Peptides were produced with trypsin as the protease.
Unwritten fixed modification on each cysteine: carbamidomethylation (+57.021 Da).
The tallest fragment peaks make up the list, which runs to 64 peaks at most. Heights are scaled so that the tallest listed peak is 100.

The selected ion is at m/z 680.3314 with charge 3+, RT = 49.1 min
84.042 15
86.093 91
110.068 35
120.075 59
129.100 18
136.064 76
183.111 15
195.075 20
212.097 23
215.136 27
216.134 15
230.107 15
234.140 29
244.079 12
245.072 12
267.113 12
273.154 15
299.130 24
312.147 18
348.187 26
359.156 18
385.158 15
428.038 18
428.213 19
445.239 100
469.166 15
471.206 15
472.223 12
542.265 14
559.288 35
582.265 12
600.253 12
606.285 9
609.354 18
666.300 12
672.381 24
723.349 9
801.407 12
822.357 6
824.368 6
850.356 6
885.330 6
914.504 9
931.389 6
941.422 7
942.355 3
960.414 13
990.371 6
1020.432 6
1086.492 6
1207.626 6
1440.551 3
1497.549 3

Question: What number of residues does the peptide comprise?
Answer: 19 residues.

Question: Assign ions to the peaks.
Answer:
  84.042 imm E-H2O
  86.093 a1+
  129.100 y1-H2O+
  216.134 y2-H2O+
  234.140 y2+
  299.130 internal PNS
  348.187 y3+
  428.213 y4-NH3+
  445.239 y4+
  472.223 b5+
  542.265 y5-NH3+
  559.288 y5+
  582.265 b6-H2O+
  600.253 b6+
  672.381 y6+
  801.407 y7+
  914.504 y8+
  960.414 b10-H2O+

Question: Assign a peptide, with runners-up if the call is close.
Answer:
  IGEGDQFSSGFIEINPNSK - 99%

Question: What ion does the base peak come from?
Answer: The annotation at m/z 445.239 is y4+, which stands for the last 4 residues (PNSK), charge 1+.

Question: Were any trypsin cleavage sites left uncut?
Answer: No site was missed.

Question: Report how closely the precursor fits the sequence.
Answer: By calculation the m/z is 680.3287, which means an error of +3.9 ppm.